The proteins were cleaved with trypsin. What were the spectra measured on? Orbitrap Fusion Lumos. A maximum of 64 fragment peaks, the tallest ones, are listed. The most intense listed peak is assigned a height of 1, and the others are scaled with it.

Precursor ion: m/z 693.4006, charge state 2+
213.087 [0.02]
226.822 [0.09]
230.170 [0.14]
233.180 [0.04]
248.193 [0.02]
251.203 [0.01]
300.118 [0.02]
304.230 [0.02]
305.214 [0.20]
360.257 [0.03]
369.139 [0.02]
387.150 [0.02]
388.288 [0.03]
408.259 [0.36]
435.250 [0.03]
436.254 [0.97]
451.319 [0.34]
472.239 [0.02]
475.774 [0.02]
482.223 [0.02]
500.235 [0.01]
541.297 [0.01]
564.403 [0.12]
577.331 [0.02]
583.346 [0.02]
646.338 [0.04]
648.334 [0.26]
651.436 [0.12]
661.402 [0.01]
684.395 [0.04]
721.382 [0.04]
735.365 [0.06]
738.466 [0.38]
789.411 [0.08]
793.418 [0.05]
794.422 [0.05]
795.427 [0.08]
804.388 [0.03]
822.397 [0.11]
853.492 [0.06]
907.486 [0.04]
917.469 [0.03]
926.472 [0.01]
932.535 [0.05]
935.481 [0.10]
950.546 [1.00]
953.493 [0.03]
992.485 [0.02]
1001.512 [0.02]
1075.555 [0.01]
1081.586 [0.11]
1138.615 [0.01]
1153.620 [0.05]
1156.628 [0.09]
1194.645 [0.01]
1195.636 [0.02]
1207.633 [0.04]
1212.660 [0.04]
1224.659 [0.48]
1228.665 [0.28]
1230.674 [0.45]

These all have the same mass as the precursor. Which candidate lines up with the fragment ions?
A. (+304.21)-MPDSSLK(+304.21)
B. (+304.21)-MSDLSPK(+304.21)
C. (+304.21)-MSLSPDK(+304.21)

(+304.21)-MPDSSLK(+304.21), option A. Matched ions (b and y): 12 for A, 5 for B and 5 for C.

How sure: very strong
Explained peaks: 213.087 (internal PD); 300.118 (internal PDS); 305.214 (whole tag); 387.150 (internal PDSS); 408.259 (a1); 436.254 (b1); 451.319 (y1); 475.774 (y6^2+); 500.235 (internal PDSSL); 564.403 (y2); 648.334 (b3); 651.436 (y3); 684.395 (parent-H2O^2+); 735.365 (b4); 738.466 (y4); 804.388 (b5-H2O); 822.397 (b5); 853.492 (y5); 907.486 (a6); 917.469 (b6-H2O); 932.535 (y6-H2O); 935.481 (b6); 950.546 (y6)